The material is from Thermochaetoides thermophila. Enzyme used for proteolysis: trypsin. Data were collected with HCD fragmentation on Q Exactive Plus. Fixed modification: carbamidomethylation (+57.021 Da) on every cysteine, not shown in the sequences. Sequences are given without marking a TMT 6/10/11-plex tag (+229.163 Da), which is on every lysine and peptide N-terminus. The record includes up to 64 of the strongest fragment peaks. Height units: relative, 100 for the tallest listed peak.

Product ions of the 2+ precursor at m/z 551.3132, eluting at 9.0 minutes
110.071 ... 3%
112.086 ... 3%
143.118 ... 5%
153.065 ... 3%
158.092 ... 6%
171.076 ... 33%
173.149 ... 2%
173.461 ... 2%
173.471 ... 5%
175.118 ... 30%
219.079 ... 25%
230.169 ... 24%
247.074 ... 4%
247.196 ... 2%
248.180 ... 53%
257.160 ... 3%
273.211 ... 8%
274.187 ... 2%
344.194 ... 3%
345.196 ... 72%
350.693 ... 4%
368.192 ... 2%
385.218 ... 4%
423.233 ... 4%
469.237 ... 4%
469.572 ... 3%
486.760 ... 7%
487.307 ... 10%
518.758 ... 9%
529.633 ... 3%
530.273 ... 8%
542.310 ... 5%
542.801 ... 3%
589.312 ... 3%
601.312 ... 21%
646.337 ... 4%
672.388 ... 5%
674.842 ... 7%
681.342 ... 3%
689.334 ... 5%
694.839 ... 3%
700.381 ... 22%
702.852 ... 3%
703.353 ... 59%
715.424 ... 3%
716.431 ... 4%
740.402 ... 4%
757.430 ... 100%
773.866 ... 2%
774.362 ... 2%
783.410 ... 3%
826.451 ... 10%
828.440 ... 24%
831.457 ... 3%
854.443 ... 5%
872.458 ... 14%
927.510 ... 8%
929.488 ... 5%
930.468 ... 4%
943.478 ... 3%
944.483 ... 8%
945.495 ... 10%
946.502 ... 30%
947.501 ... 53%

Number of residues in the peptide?
Its length is 8 residues.

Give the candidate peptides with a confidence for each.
{"N(+0.98)GQAVQVR": 0.99}

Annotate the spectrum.
757.43 is y_7 | 345.20 is b_1 | 175.12 is y_1 | 230.17 is tag ion | 828.44 is b_6 | 700.38 is b_5 | 601.31 is b_4 | 927.51 is b_7 | 530.27 is b_3 | 158.09 is y_1-NH3 | 672.39 is a_5 | 542.31 is p-H2O^2 | 385.22 is y_3-NH3 | 740.40 is y_7-NH3 | 257.16 is y_2-NH3 | 542.80 is p-NH3^2 | 112.09 is imm. R-NH3 | 274.19 is y_2

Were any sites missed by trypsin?
It has none.